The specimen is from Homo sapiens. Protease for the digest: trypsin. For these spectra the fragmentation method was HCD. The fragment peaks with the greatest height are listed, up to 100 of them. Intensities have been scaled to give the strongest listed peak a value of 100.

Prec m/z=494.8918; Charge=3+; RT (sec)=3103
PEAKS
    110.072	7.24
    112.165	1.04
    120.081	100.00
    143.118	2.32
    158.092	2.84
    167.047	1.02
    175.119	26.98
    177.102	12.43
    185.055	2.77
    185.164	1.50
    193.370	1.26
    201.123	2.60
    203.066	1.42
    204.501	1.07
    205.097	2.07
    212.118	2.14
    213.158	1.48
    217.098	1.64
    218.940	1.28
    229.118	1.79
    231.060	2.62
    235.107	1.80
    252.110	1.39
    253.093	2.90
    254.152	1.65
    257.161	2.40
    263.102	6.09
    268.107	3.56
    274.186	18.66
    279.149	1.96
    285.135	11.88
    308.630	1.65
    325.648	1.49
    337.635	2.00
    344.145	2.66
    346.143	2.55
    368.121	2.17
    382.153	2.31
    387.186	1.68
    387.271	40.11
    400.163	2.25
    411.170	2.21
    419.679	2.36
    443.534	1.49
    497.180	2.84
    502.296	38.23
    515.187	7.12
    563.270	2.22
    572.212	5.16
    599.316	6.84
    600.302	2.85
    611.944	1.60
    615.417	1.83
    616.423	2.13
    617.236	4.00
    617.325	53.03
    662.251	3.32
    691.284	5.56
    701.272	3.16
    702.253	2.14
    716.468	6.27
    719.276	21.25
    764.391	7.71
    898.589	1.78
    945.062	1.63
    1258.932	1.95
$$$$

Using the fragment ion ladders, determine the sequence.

Precursor neutral mass is 1481.654 Da (m/z 494.8918, charge state 3+).

The y series goes from the C-terminus, and its starting value is water plus a proton (19.018):
y1 175.119: +156.101 = R
y2 274.186: +99.067 = V
y3 387.271: +113.085 = L/I
y4 502.296: +115.025 = D
y5 617.325: +115.029 = D
y6 764.391: +147.066 = F
From the final y ion to the whole peptide (MH+): 718.27 = residues left unassigned

b series, N-terminal residue first, counted from a proton (1.007):
b2 285.135: +284.128 = a mass that would fit F + H
b3 400.163: +115.028 = D
b4 515.187: +115.024 = possibly D
b5 662.251: +147.064 = F
b6 719.276: +57.025 = G

The steps fix (284.128 Da)D(115.024 Da)FGFDDLVR, where a mass stands for residues that they leave open. Mass does not tell L from I, so L stands for either.

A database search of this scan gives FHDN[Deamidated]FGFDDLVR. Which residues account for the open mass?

284.128: FH, 284.127 by calculation
115.024: N[Deamidated], 115.027 by calculation
The peptide's calculated mass is 1481.658 Da.

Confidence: 0.99
Assignments: 175.119 (y1), 274.186 (y2), 387.271 (y3), 502.296 (y4), 617.325 (y5), 764.391 (y6), 285.135 (b2), 400.163 (b3), 515.187 (b4), 662.251 (b5), 719.276 (b6), 158.092 (y1-17), 257.161 (y2-17), 599.316 (y5-18), 600.302 (y5-17), 382.153 (b3-18), 497.180 (b4-18), 701.272 (b6-18), 702.253 (b6-17), 691.284 (a6), 177.102 (int. FG-28), 185.164 (int. LV-28), 201.123 (int. DL-28), 203.066 (int. DN[Deamidated]-28), 205.097 (int. FG), 213.158 (int. LV), 229.118 (int. DL), 231.060 (int. DN[Deamidated]), 235.107 (int. N[Deamidated]F-28), 253.093 (int. HD), 263.102 (int. N[Deamidated]F), 344.145 (int. DDL), 368.121 (int. HDN[Deamidated]), 110.072 (H immonium), 120.081 (F immonium)